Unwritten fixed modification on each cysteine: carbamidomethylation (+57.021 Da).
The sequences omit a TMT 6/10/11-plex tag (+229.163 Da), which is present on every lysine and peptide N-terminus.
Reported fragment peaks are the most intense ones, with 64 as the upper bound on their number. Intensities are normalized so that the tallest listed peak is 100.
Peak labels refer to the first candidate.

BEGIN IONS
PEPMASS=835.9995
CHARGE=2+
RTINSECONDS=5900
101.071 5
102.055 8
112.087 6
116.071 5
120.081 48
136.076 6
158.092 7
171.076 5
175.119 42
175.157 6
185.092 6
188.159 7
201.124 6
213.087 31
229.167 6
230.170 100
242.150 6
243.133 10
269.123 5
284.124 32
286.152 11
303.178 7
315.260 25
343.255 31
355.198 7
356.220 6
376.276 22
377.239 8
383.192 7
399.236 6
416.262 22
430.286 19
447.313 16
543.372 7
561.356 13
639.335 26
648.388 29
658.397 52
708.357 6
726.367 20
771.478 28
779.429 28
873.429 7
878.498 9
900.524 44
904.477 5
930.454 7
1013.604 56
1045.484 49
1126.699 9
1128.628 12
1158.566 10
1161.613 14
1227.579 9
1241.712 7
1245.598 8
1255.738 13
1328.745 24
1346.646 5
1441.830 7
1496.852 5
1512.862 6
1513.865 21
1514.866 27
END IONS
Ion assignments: y1 175.119; y2 303.178; y3 416.262; y9 1128.628; y10 1241.712; y11 1328.745; b1 343.255; b2 430.286; b3 543.372; b4 658.397; b5 771.478; b6 900.524; b7 1013.604; b8 1126.699; b9 1255.738; y1-NH3 158.092; y2-NH3 286.152; y3-NH3 399.236; y6-H2O++ 377.239; a1 315.260; internal IEL 356.220; immonium Q 101.071; immonium E 102.055; immonium R-NH3 112.087; tag ion 230.170
Rank 1: LSLDIELLELQR [very high]
Modifications: only the fixed ones
Error: +1.6 ppm
Backbone bonds with an ion: 11 of 11
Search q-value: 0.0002
Stretches of unproven order: none

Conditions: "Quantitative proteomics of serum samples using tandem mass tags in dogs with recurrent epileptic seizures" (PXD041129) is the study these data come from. Organism: Canis lupus. Experimental condition: material: serum. Digested with trypsin. Run on Q Exactive.